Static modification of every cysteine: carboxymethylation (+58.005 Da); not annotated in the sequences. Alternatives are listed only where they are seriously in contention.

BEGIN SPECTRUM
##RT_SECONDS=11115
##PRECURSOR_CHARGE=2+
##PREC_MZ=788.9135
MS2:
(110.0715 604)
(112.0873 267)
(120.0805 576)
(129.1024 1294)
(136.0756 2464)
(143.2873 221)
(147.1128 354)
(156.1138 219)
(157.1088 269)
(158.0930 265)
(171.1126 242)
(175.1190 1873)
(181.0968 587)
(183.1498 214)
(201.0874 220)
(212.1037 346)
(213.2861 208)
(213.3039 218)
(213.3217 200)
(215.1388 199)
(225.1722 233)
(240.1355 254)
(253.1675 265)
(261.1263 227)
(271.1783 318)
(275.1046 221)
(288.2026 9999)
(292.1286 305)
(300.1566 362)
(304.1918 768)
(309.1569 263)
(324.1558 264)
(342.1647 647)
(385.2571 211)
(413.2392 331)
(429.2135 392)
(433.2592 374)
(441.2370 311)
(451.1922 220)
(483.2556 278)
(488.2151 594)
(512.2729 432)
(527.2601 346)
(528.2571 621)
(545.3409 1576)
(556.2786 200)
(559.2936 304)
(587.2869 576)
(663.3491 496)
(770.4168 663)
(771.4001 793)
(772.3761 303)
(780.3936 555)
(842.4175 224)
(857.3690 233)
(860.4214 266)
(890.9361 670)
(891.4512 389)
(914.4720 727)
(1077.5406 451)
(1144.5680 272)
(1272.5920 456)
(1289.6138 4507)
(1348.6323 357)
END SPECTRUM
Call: RLYPPSAEYPDLR, probability 0.90
Formula: C72H109N19O21
Calculated mass: 1575.8045 Da
Precursor error: +5.0 ppm
Matched intensity: 56%
Bond coverage: 5 of 12
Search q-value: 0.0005
Stretches of unproven order: R1-Y3, P4-E8, P10-D11
Peak annotations: {"175.1190": "y1", "288.2026": "y2", "663.3491": "y5", "1144.5680": "y10", "433.2592": "b3", "914.4720": "b8", "1077.5406": "b9", "1289.6138": "b11", "157.1088": "y1-H2O", "158.0930": "y1-NH3", "271.1783": "y2-NH3", "483.2556": "y4-NH3", "253.1675": "b2-NH3", "1272.5920": "b11-NH3", "780.3936": "prec-NH3²⁺", "201.0874": "internal-AE", "261.1263": "internal-YP", "112.0873": "Imm-R-NH3", "136.0756": "Imm-Y"}

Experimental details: Species in the dataset: Callithrix jacchus and Mus musculus. Recorded for this sample: health: normal; time: adult; extract: postsynaptic density fraction. The enzyme used for digestion was trypsin. Acquisition details: instrument Q Exactive HF-X, fragmentation HCD.